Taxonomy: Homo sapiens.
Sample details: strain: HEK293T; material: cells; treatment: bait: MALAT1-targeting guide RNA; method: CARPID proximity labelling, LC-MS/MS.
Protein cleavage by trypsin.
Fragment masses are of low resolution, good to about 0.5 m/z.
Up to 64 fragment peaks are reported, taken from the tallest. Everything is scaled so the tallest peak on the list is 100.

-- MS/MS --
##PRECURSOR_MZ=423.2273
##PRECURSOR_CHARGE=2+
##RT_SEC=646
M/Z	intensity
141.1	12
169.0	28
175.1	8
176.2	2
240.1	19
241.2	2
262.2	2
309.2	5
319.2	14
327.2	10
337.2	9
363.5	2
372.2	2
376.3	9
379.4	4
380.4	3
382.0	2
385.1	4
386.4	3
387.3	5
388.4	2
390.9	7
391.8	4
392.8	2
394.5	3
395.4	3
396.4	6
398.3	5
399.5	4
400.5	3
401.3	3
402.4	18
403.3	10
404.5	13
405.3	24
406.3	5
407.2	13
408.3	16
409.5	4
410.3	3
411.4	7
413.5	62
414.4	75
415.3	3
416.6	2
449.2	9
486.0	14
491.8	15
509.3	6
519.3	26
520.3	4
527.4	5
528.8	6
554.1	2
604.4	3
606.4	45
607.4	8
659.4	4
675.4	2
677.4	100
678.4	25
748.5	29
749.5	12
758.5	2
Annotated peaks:
| m/z | ion |
|---|---|
| 175.1 | y1 +R |
| 262.2 | y2 +S |
| 319.2 | y3 +G |
| 519.3 | y5 +VT |
| 606.4 | y6 +S |
| 677.4 | y7 +A |
| 748.5 | y8 +A |
| 169.0 | b2 +PA |
| 240.1 | b3 +A |
| 327.2 | b4 +S |
| 527.4 | b6 +VT |
| 659.4 | y7-H2O |
| 309.2 | b4-H2O |
| 408.3 | b5-H2O |
| 509.3 | b6-H2O |
| 141.1 | a2 |
| 398.3 | a5 |
| 414.4 | precursor-H2O(2+) |
| 409.5 | b5-H2O 13C |
| 520.3 | y5 13C |
| 607.4 | y6 13C |
| 678.4 | y7 13C |
| 749.5 | y8 13C |
Candidate peptides: {"PAASVTGSR": 0.99}
PTMs: none
Error: -0.3 ppm
Backbone bonds with an ion: 7 of 8
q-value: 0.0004
Neutral mass: 844.440 Da
Residues the ladder does not order: V5-T6